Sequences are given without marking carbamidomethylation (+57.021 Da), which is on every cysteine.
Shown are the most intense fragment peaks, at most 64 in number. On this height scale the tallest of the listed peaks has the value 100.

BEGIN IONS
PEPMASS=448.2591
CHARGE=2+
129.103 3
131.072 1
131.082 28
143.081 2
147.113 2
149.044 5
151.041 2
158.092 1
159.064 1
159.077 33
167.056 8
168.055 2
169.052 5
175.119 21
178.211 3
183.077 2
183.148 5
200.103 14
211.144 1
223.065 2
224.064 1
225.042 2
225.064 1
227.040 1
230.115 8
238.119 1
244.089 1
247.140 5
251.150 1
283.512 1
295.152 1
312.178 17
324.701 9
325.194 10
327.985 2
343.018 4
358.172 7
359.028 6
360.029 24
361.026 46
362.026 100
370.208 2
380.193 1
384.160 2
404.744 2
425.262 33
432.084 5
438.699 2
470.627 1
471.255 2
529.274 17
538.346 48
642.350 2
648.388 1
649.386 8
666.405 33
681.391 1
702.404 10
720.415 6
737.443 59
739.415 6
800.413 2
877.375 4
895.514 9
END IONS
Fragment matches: 175.12 y1, 312.18 y2, 425.26 y3, 538.35 y4, 666.41 y5, 737.44 y6, 404.74 y7²⁺, 159.08 b2, 230.12 b3, 358.17 b4, 471.26 b5, 158.09 y1-NH3, 295.15 y2-NH3, 325.19 y5-NH3²⁺, 720.42 y6-NH3, 131.08 a2, 895.51 precursor, 143.08 internal AA, 200.10 internal AQ, 251.15 internal LH
Sequence: SAAQILHR (99%)
Intensity explained: 51%
From protein: Mediator of RNA polymerase II transcription subunit 29 (LOC113499686, A0A7E5W6A8)
Protein positions: 76-83
Taxon: Trichoplusia ni
Residues the ladder does not order: none

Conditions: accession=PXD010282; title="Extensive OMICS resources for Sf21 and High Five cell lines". The study's record names Spodoptera frugiperda and Trichoplusia ni. The sample: strain: High Five; material: cells; extract: tryptic peptides, high pH reversed-phase prefractionated; method: MaxQuant Andromeda peak list, HCD FTMS. The protein sample was treated with trypsin for digestion. These are deconvoluted peaks, so an ion of higher charge, the precursor included, can appear at its 1+ m/z.